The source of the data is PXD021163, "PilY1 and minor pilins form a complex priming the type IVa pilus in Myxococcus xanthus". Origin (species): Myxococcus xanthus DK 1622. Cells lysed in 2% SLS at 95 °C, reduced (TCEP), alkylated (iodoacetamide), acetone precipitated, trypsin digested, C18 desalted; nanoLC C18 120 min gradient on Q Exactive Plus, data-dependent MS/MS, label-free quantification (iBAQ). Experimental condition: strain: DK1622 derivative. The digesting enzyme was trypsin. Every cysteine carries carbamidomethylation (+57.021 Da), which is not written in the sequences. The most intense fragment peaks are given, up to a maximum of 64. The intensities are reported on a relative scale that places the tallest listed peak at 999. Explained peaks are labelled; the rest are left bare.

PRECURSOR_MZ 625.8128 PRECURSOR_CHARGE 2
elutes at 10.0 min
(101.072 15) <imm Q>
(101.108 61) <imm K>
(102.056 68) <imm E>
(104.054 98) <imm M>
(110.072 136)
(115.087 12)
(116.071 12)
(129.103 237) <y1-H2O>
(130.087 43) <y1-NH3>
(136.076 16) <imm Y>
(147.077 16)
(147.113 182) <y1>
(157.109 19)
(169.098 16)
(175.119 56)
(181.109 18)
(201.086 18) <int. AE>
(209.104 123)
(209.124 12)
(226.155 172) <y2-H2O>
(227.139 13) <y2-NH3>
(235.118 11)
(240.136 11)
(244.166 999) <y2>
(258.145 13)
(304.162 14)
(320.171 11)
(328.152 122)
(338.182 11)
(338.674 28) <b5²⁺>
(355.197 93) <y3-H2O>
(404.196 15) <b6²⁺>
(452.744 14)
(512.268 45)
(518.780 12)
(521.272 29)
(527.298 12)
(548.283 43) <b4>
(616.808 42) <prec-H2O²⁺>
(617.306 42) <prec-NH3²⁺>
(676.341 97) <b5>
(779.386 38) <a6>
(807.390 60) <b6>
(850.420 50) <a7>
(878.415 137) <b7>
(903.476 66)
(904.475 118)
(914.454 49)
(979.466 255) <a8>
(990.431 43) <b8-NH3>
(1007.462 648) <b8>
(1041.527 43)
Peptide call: RVYEQMAEPK (99%)
Modified residues: none
Elemental formula: C54H87N15O17S
Calculated monoisotopic mass: 1249.6125 Da
Precursor mass error: -1.2 ppm
Explained intensity: 78%
Backbone bonds with an ion: 6 of 9
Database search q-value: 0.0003
Species: Myxococcus xanthus
Stretches of unproven order: R1-E4